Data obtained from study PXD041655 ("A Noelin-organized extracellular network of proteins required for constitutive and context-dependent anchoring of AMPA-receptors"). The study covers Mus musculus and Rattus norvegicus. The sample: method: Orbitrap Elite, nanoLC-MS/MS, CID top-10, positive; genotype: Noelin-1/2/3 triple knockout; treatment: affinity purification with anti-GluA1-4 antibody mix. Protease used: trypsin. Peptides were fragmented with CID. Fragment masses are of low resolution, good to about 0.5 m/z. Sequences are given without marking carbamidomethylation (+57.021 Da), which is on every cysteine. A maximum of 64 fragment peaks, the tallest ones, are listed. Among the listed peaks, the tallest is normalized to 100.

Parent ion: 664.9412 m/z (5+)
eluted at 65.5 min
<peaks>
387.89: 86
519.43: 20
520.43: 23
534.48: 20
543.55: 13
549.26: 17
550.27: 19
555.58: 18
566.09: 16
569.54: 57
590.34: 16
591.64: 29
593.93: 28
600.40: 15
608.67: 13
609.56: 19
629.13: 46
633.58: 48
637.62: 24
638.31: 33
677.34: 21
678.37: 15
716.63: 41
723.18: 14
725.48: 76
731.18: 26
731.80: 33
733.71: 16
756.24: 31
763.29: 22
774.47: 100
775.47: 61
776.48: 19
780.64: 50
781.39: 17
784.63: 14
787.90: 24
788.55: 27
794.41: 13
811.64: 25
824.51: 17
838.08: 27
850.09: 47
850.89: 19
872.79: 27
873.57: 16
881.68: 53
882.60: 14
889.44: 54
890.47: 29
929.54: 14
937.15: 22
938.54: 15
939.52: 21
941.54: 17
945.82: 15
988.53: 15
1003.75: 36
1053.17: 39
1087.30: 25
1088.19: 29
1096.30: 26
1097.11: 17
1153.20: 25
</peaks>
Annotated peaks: y5 = 519.43; y6 = 590.34; y7 = 677.34; y8 = 774.47; y8++ = 387.89; y9 = 889.44; y12++ = 609.56; y16++ = 838.08; b9 = 941.54; b11++ = 569.54; b13++ = 716.63; b20++ = 1096.30; b23+++ = 850.09; y15++ or b14++ = 780.64; y17++ or b16++ = 881.68; y8 13C = 775.47; y9 13C = 890.47
Proposed peptide: VSEGPRPFAPVFFQSDDKVSLQDPSALATSK
Confidence: 99%
Modifications: none
Chemical formula: C149H230N38O48
Calculated monoisotopic mass: 3319.6725 Da
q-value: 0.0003
Species: Mus musculus
Residues whose order the peaks leave open: V1-A9, P10-V11, Q14-S15, D16-V19, L21-Q22, L27-K31